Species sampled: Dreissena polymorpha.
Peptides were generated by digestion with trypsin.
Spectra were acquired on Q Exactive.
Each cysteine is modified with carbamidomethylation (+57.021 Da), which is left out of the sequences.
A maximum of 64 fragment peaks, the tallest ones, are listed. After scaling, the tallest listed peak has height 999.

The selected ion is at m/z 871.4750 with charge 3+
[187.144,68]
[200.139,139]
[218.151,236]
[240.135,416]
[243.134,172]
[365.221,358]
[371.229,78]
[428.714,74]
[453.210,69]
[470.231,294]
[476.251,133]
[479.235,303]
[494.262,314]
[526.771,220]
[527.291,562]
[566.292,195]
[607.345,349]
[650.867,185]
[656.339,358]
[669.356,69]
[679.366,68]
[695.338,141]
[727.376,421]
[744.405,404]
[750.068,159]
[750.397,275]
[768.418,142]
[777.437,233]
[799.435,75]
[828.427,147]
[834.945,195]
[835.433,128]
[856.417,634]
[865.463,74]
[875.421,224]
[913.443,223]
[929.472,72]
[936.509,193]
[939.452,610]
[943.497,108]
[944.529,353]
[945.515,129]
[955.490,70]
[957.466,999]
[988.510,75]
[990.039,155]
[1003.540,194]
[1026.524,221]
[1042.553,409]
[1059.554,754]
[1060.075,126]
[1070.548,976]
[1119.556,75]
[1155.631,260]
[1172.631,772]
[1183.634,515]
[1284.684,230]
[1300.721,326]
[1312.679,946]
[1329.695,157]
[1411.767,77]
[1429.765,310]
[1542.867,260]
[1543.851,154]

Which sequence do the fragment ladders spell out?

Precursor m/z 871.4750 at 3+ works out to 2611.403 Da neutral mass.

Starting from water plus a proton (19.018), the y series reads from the C-terminus:
y2 218.151: +199.133 = a gap that may be A + K (this step gives no order)
y3 365.221: +147.070 = F
y4 494.262: +129.041 = E
y5 607.345: +113.083 = L/I
y6 744.405: +137.060 = H
y8 944.529: +200.124 = a gap that may be L/I + S, or T + V (this step gives no order)
y9 1059.554: +115.025 = D
y10 1172.631: +113.077 = L/I
y11 1300.721: +128.090 = K
y12 1429.765: +129.044 = E
y13 1542.867: +113.102 = L/I
The last y ion falls 1069.54 short of MH+, which corresponds to an unresolved gap

The b-ion series, read from the N-terminus, with a start of 1.007 (one proton):
b ion 527.291: +526.284 = an unresolved gap
b ion 656.339: +129.048 = E
b ion 727.376: +71.037 = A
b ion 856.417: +129.041 = E
b ion 957.466: +101.049 = T
b ion 1070.548: +113.082 = L/I
b ion 1183.634: +113.086 = L/I
b ion 1312.679: +129.045 = E

Result: [526.284]EAETLLEKLD[200.124]HLEF[199.133], incomplete where a mass is shown. L = Leu or Ile.

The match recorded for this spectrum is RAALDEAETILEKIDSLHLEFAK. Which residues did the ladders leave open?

RAALD accounts for the 526.284 gap (calc. 526.286).
SL accounts for the 200.124 gap (calc. 200.116).
AK accounts for the 199.133 gap (calc. 199.132).
Peptide mass: 2611.386 Da (calculated).

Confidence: 90%
Labelled peaks: 200.139 y2-H2O, 218.151 y2, 243.134 int. LE, 365.221 y3, 371.229 int. LEK, 428.714 b8²⁺, 453.210 int. DSLH, 470.231 b9-H2O²⁺, 476.251 y4-H2O, 479.235 b9²⁺, 494.262 y4, 526.771 b10-H2O²⁺, 527.291 b5, 607.345 y5, 650.867 y11²⁺, 656.339 b6, 727.376 b7, 744.405 y6, 768.418 b14-H2O²⁺, 777.437 b14²⁺, 828.427 a8, 834.945 b15²⁺, 856.417 b8, 865.463 p-H2O³⁺, 929.472 a9, 939.452 b9-H2O, 944.529 y8, 957.466 b9, 1003.540 b18²⁺, 1042.553 a10, 1059.554 y9, 1060.075 b19²⁺, 1070.548 b10, 1172.631 y10, 1183.634 b11, 1284.684 a12, 1300.721 y11, 1312.679 b12, 1411.767 y12-H2O, 1429.765 y12, 1542.867 y13